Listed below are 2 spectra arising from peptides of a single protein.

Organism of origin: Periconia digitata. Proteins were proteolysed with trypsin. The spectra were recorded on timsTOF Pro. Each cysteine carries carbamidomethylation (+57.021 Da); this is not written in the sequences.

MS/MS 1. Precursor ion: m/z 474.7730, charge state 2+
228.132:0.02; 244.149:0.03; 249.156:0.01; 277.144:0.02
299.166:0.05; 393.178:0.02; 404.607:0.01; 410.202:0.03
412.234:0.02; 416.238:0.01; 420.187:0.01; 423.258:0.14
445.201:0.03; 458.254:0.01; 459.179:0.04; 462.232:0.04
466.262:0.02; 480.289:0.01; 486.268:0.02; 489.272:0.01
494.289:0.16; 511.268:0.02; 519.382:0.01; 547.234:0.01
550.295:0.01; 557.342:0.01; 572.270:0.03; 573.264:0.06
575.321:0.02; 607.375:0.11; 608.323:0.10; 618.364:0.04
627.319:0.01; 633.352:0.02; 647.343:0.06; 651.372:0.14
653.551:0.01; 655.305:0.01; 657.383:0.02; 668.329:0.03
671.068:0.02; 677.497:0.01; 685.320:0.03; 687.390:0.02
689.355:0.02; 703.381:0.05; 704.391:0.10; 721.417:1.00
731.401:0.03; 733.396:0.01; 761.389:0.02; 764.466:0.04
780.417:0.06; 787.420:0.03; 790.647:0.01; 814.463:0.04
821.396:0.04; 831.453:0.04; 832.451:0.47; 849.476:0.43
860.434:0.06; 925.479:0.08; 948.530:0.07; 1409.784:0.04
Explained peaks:
- y3, 423.258
- y4, 494.289
- y5, 607.375
- y6, 721.417
- y7, 849.476
- b2, 228.132
- b6, 689.355
- y6-NH3, 704.391
- y7-NH3, 832.451
- p-NH3++, 466.262
- internal NLA, 299.166
- internal NLAY, 462.232
Top candidate: VQNLAYLK [99%]

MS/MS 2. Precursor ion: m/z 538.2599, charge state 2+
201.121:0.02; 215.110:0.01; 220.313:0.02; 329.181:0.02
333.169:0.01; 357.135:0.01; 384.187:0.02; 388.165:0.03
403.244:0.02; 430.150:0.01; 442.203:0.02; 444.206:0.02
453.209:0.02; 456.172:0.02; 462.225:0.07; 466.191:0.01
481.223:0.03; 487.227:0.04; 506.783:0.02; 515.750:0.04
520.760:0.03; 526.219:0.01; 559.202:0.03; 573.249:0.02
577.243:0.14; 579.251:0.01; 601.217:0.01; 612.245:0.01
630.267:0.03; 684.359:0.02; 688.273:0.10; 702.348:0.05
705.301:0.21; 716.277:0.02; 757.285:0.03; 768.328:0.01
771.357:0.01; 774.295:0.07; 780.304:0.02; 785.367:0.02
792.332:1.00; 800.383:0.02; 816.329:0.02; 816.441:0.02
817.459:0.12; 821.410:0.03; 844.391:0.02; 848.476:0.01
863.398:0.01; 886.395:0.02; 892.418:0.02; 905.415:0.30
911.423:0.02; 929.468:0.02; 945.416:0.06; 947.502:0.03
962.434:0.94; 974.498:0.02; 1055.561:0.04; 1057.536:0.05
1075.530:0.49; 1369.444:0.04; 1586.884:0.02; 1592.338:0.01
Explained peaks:
- y5, 577.243
- y6, 705.301
- y7, 792.332
- y8, 905.415
- y8++, 453.209
- y9, 962.434
- y4-H2O, 444.206
- y6-NH3, 688.273
- y9-NH3, 945.416
- internal LS, 201.121
- internal LSQ, 329.181
Top candidate: LGLSQDEGEK [99%]

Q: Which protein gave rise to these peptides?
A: Eukaryotic translation initiation factor 3 subunit E (INT6, A0A9W4UKV9).

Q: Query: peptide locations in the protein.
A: VQNLAYLK (120-127), LGLSQDEGEK (371-380).

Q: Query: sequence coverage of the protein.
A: Together they cover 18 out of 435 residues (4%).